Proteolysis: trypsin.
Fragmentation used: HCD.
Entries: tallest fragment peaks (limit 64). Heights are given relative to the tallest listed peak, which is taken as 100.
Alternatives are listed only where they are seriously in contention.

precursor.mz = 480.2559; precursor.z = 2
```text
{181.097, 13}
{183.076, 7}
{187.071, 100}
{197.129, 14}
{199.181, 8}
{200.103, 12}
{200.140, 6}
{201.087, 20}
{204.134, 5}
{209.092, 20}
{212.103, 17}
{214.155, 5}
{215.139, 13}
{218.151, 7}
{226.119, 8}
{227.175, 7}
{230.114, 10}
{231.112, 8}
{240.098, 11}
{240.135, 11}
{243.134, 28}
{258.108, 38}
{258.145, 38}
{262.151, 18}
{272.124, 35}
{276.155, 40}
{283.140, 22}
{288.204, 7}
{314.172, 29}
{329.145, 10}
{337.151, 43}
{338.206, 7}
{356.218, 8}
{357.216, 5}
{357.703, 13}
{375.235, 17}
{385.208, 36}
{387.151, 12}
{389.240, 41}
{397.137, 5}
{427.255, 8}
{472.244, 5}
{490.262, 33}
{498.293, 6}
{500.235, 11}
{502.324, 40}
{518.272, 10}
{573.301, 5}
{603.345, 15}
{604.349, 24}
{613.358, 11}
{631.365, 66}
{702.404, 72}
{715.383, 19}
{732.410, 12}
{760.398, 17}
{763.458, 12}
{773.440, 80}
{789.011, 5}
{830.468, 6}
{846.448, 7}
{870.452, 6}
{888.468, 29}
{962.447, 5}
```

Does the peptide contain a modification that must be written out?
No modification to report.

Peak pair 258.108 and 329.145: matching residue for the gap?
Subtraction gives 71.037, which matches the residue mass of alanine (A) (71.037).

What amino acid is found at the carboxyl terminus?
Lysine (K)

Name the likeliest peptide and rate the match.
- ADAAELIEK, 99%

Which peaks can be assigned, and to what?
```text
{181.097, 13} [unassigned]
{183.076, 7} [internal-AE-18]
{187.071, 100} [b2]
{197.129, 14} [unassigned]
{199.181, 8} [internal-LI-28]
{200.103, 12} [unassigned]
{200.140, 6} [unassigned]
{201.087, 20} [internal-AE]
{204.134, 5} [unassigned]
{209.092, 20} [unassigned]
{212.103, 17} [unassigned]
{214.155, 5} [unassigned]
{215.139, 13} [internal-EL-28]
{218.151, 7} [unassigned]
{226.119, 8} [unassigned]
{227.175, 7} [internal-LI]
{230.114, 10} [a3]
{231.112, 8} [unassigned]
{240.098, 11} [b3-18]
{240.135, 11} [unassigned]
{243.134, 28} [internal-EL]
{258.108, 38} [b3]
{258.145, 38} [y2-18]
{262.151, 18} [unassigned]
{272.124, 35} [internal-AAE]
{276.155, 40} [y2]
{283.140, 22} [unassigned]
{288.204, 7} [unassigned]
{314.172, 29} [internal-AEL]
{329.145, 10} [b4]
{337.151, 43} [unassigned]
{338.206, 7} [internal-ELI-18]
{356.218, 8} [internal-ELI]
{357.216, 5} [unassigned]
{357.703, 13} [unassigned]
{375.235, 17} [unassigned]
{385.208, 36} [internal-AAEL]
{387.151, 12} [internal-DAAE]
{389.240, 41} [y3]
{397.137, 5} [unassigned]
{427.255, 8} [internal-AELI]
{472.244, 5} [unassigned]
{490.262, 33} [unassigned]
{498.293, 6} [unassigned]
{500.235, 11} [unassigned]
{502.324, 40} [y4]
{518.272, 10} [unassigned]
{573.301, 5} [unassigned]
{603.345, 15} [unassigned]
{604.349, 24} [unassigned]
{613.358, 11} [y5-18]
{631.365, 66} [y5]
{702.404, 72} [y6]
{715.383, 19} [unassigned]
{732.410, 12} [unassigned]
{760.398, 17} [unassigned]
{763.458, 12} [unassigned]
{773.440, 80} [y7]
{789.011, 5} [unassigned]
{830.468, 6} [unassigned]
{846.448, 7} [unassigned]
{870.452, 6} [y8-18]
{888.468, 29} [y8]
{962.447, 5} [unassigned]
```

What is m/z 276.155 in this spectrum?
Ion y2 is the peak at m/z 276.155: the last 2 residues (EK), charge 1+.